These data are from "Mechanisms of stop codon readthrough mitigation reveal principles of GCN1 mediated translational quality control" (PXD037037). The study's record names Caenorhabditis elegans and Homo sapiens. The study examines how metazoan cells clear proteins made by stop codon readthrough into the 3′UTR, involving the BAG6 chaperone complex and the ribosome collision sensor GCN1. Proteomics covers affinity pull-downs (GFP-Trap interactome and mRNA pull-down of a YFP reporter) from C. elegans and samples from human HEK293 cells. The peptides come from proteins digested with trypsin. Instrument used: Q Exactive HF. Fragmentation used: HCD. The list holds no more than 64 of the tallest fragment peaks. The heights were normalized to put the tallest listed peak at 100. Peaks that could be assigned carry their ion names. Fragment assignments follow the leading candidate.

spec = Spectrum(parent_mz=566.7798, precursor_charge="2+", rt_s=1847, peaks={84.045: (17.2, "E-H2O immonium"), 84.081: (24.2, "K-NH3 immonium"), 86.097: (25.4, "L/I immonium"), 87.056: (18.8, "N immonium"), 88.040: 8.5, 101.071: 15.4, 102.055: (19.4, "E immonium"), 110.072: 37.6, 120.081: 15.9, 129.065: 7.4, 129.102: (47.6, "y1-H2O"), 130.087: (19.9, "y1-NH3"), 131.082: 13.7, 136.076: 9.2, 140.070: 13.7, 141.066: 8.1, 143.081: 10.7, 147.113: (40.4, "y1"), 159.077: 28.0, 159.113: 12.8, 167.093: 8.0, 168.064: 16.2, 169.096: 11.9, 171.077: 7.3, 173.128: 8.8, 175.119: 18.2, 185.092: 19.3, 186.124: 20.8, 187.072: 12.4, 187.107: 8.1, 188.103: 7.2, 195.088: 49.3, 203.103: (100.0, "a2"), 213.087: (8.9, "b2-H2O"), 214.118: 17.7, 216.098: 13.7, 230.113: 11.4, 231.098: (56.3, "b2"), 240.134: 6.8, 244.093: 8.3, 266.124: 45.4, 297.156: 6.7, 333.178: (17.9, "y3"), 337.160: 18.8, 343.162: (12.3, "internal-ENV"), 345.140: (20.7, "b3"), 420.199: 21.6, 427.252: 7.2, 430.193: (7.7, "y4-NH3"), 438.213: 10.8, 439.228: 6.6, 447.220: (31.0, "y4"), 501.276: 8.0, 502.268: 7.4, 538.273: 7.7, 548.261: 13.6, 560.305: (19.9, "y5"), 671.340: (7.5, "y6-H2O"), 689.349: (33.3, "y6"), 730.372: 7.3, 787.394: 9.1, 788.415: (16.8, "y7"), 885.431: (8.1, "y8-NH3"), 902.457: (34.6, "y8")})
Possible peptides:
#1 TENVEINGEK 99%
Modifications: none
Formula: C46H77N13O20
Precursor error: +3.8 ppm
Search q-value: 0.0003
Organism: Caenorhabditis elegans
Order taken from the database: T1-E2, G8-E9